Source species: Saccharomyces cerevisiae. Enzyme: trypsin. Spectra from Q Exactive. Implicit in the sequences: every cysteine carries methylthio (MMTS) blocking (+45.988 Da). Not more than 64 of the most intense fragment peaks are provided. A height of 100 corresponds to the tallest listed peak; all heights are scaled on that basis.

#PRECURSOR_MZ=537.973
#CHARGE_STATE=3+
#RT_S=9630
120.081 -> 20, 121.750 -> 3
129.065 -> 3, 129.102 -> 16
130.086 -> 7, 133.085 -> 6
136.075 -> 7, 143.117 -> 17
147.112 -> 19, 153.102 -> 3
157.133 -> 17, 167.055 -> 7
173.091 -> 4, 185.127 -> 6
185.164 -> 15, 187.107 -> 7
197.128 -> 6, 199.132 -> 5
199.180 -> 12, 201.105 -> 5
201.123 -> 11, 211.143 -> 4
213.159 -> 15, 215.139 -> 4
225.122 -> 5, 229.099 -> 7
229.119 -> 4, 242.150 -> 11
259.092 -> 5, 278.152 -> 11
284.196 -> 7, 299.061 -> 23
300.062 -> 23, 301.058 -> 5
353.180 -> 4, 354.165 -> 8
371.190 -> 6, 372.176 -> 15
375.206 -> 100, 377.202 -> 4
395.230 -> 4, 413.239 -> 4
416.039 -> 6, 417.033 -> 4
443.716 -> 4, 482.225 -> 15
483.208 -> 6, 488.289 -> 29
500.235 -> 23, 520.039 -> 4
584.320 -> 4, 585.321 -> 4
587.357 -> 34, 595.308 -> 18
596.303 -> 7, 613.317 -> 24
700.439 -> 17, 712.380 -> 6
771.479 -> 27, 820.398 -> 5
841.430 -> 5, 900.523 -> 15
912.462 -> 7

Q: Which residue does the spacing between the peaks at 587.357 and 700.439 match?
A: Spacing 113.082 -> leucine or isoleucine (L/I), residue mass 113.084.

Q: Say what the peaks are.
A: y1-18 = 129.102, y1-17 = 130.086, y1 = 147.112, internal AI-28 = 157.133, internal AI = 185.127, internal LV-28 = 185.164, internal PM-28 = 201.105, internal VE-28 = 201.123, internal LP = 211.143, internal LV = 213.159, b2-17 = 225.122, internal PM = 229.099, internal VE = 229.119, b2 = 242.150, internal EE = 259.092, y2 = 278.152, internal AIV = 284.196, b3-18 = 353.180, b3-17 = 354.165, b3 = 371.190, internal IEE = 372.176, y3 = 375.206, internal LVEA = 413.239, b4-18 = 482.225, b4-17 = 483.208, y4 = 488.289, b4 = 500.235, a5 = 585.321, y5 = 587.357, b5-18 = 595.308, b5 = 613.317, y6 = 700.439, b6 = 712.380, y7 = 771.479, b7 = 841.430, y8 = 900.523, b8 = 912.462

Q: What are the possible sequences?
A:
  QIEELVEAIVLPMK (confidence 0.99)

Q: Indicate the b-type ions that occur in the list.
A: b2, b3, b4, b5, b6, b7 and b8.

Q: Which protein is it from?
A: 26S proteasome regulatory subunit 6A (RPT5, P33297), residues 189 to 202.

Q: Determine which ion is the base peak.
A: The ion at m/z 375.206 is y3, corresponding to the last 3 residues (PMK), charge 1+.